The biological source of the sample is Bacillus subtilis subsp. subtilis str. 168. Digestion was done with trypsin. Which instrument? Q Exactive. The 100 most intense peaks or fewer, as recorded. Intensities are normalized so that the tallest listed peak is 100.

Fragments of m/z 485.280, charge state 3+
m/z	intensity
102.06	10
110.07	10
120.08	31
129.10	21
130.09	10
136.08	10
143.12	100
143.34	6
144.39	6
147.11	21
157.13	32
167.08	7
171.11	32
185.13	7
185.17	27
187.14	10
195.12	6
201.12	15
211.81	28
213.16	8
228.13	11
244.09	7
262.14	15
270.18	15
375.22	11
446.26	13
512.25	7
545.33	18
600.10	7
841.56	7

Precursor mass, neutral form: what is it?
1452.818 Da [(m/z − 1.00728) × 3].

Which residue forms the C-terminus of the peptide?
K (lysine).

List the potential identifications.
GIVLNEPSVVALDK - 99%

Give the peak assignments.
147.11 (y1); 262.14 (y2); 375.22 (y3); 446.26 (y4); 545.33 (y5); 171.11 (b2); 270.18 (b3); 129.10 (y1-H2O); 130.09 (y1-NH3); 143.12 (a2); 157.13 (int. AL-CO); 185.13 (int. AL); 185.17 (int. IV-CO); 213.16 (int. IV); 228.13 (int. LN); 244.09 (int. NE); 102.06 (immonium E)

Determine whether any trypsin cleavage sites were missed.
No, none.

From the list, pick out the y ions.
y1, y2, y3, y4 and y5.